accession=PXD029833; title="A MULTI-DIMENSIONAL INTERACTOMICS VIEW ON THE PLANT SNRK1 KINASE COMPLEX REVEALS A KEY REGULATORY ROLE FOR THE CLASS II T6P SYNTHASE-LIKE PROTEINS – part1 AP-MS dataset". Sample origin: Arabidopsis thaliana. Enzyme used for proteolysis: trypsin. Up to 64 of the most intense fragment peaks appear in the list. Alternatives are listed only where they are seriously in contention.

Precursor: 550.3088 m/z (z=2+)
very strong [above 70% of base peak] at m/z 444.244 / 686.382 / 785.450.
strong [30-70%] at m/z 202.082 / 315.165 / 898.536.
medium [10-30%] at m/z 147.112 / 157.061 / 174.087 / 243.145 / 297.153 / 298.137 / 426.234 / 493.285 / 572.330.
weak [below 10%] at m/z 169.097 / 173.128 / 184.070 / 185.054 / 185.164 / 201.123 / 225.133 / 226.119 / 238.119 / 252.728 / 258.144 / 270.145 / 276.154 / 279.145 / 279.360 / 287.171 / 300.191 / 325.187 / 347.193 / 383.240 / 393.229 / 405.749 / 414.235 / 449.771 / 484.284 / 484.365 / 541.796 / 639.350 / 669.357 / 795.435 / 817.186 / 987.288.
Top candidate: NSLVNKPAEK
P(correct): 99%
Monoisotopic mass: 1098.6033 Da; Precursor error: -0.3 ppm; Explained intensity: 88%; Observed mass: 1098.603 Da
Fragment matches: y1 = 147.11, internal PA = 169.10, internal SL-CO = 173.13, a2 = 174.09, b2-H2O = 184.07, b2-NH3 = 185.05, internal SL = 201.12, b2 = 202.08, internal NK = 243.15, y2-H2O = 258.14, y2 = 276.15, a3 = 287.17, b3-H2O = 297.15, b3-NH3 = 298.14, internal SLV = 300.19, b3 = 315.17, y3 = 347.19, y7^2+ = 393.23, b4 = 414.24, y4-H2O = 426.23, y4 = 444.24, y8^2+ = 449.77, y9-H2O^2+ = 484.28, y9^2+ = 493.29, parent-NH3^2+ = 541.80, b6-NH3 = 639.35, y6-NH3 = 669.36, y6 = 686.38, y7 = 785.45, y8 = 898.54